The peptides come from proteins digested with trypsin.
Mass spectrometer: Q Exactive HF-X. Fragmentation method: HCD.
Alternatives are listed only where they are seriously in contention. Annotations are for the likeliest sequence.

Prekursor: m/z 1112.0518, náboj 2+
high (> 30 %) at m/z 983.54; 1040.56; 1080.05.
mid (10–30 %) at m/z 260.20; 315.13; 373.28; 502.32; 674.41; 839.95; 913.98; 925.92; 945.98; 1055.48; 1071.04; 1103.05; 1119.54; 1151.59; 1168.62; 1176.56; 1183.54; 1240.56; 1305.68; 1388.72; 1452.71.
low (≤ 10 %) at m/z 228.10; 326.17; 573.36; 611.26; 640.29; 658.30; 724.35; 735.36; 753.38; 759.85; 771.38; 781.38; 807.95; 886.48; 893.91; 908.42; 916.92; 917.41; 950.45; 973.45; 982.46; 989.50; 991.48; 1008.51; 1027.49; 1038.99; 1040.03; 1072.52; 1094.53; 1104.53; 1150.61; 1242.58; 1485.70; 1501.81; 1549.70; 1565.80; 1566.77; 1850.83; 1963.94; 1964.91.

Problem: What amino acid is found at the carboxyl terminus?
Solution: It is lysine (K).

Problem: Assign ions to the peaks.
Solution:
| m/z | ion |
|---|---|
| 1080.05 | parent-CH4SO(2+) |
| 1040.56 | y10 |
| 983.54 | y9 |
| 1305.68 | y12 |
| 945.98 | y17(2+) |
| 674.41 | y6 |
| 260.20 | y2 |
| 1183.54 | b11 |
| 1151.59 | y11-NH3 |
| 1103.05 | parent-H2O(2+) |
| 1240.56 | b12 |
| 925.92 | b18(2+) |
| 1388.72 | y13-CH4SO |
| 373.28 | y3 |
| 1452.71 | y13 |
| 839.95 | y15(2+) |
| 1119.54 | b11-CH4SO |
| 913.98 | y17-CH4SO(2+) |
| 1168.62 | y11 |
| 1055.48 | b10 |
| 315.13 | b4-H2O |
| 1176.56 | b12-CH4SO |
| 502.32 | y4 |
| 989.50 | y18(2+) |
| 1549.70 | b15 |
| 982.46 | b19(2+) |
| 991.48 | b10-CH4SO |
| 753.38 | b8-H2O |
| 1850.83 | b18 |
| 573.36 | y5 |
| 771.38 | b8 |
| 1565.80 | y14 |
| 917.41 | b18-NH3(2+) |
| 1501.81 | y14-CH4SO |
| 1038.99 | b20(2+) |
| 1485.70 | b15-CH4SO |
| 611.26 | int. PPDTAE |
| 658.30 | b7 |
| 1040.03 | y19(2+) |
| 886.48 | y8 |
| 640.29 | b7-H2O |
| 807.95 | y15-CH4SO(2+) |
| 1150.61 | y11-H2O |
| 973.45 | b19-H2O(2+) |
| 228.10 | b3-H2O |
| 326.17 | int. PDL |
| 916.92 | b18-H2O(2+) |
| 1027.49 | a10 |

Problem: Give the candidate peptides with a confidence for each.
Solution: GSTSPDLLM(+15.99)HQGPPDTAEIIK
Match confidence: very strong

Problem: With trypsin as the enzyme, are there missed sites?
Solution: Count: 0.